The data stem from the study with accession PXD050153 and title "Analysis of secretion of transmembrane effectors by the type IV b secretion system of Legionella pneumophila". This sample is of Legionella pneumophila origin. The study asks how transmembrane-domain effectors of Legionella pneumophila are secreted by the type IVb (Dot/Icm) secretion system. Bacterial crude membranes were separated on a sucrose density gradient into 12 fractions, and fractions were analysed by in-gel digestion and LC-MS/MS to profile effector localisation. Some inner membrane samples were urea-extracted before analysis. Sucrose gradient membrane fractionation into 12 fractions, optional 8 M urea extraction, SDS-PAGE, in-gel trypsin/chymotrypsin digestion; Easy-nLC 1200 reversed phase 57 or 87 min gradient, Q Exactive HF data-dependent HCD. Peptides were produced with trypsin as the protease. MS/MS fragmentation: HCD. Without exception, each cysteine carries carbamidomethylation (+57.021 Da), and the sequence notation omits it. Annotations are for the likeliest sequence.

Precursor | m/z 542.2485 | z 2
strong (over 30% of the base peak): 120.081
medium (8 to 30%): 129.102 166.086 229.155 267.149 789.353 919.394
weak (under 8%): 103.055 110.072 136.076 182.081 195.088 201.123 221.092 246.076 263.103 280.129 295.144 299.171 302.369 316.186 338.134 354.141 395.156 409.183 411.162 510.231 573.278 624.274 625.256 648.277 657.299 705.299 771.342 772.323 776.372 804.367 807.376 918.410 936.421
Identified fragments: 166.086: y1, 280.129: y2, 573.278: y5, 789.353: y7, 936.421: y8, 295.144: b2, 648.277: b5, 705.299: b6, 804.367: b7, 918.410: b8, 263.103: y2-17, 771.342: y7-18, 772.323: y7-17, 919.394: y8-17, 267.149: a2, 776.372: a7, 195.088: internal HG, 354.141: internal TDH, 409.183: internal DHGV, 411.162: internal TDHG, 110.072: imm H, 120.081: imm F
Interpretation: FFTDHGVNF (prob. 99%)
PTMs: none | Formula: C52H66N12O14 | Explained intensity: 74% | Backbone bonds with an ion: 7 of 8 | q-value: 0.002 | Specificity: one end was not made by the enzyme